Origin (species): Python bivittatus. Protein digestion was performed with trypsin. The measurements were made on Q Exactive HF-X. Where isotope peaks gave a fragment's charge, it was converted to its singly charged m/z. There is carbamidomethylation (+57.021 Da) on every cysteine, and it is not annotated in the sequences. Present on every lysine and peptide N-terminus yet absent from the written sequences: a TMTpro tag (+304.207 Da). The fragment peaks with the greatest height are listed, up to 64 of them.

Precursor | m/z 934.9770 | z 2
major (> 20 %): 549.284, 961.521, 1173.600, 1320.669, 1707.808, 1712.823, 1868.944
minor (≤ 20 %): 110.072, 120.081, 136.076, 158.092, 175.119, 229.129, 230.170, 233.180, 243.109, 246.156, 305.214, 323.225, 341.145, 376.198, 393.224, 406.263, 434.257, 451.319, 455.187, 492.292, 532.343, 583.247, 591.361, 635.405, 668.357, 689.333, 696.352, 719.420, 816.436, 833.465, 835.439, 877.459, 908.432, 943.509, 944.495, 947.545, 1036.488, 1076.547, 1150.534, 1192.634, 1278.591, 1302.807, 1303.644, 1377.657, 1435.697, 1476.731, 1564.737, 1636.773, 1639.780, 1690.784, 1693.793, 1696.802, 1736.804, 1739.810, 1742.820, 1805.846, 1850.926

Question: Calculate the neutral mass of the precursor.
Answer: 1867.939 Da. Working: subtract the proton mass 1.00728 from the m/z, then multiply by 2.

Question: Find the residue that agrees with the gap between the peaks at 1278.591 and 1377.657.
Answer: The residue mass of valine (V) is 99.068, which matches the gap of 99.066.

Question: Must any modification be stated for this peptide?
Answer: None to report.

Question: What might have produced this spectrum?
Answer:
  EDFPDQNQVVFAR, 99%

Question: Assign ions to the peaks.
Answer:
| m/z | ion |
|---|---|
| 120.081 | imm F |
| 158.092 | y1-NH3 |
| 175.119 | y1 |
| 229.129 | y2-NH3 |
| 243.109 | QN internal |
| 246.156 | y2 |
| 305.214 | intact tag |
| 341.145 | PDQ internal |
| 376.198 | y3-NH3 |
| 393.224 | y3 |
| 406.263 | a1 |
| 434.257 | b1 |
| 455.187 | PDQN internal |
| 492.292 | y4 |
| 549.284 | b2 |
| 583.247 | PDQNQ internal |
| 591.361 | y5 |
| 668.357 | a3 |
| 696.352 | b3 |
| 719.420 | y6 |
| 816.436 | y7-NH3 |
| 833.465 | y7 |
| 908.432 | b5 |
| 944.495 | y8-NH3 |
| 961.521 | y8 |
| 1036.488 | b6 |
| 1076.547 | y9 |
| 1150.534 | b7 |
| 1173.600 | y10 |
| 1278.591 | b8 |
| 1303.644 | y11-NH3 |
| 1320.669 | y11 |
| 1377.657 | b9 |
| 1435.697 | y12 |
| 1476.731 | b10 |
| 1868.944 | p |

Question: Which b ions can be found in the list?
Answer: b1, b2, b3, b5, b6, b7, b8, b9 and b10.

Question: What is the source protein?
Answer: Endoplasmic reticulum resident protein 44-like (LOC103065682, A0A9F2RAU9), residues 76 to 88.

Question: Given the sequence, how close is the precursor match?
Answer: The m/z should be 934.9767 in theory, so the error is +0.3 ppm.

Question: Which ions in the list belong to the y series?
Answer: y1, y2, y3, y4, y5, y6, y7, y8, y9, y10, y11 and y12.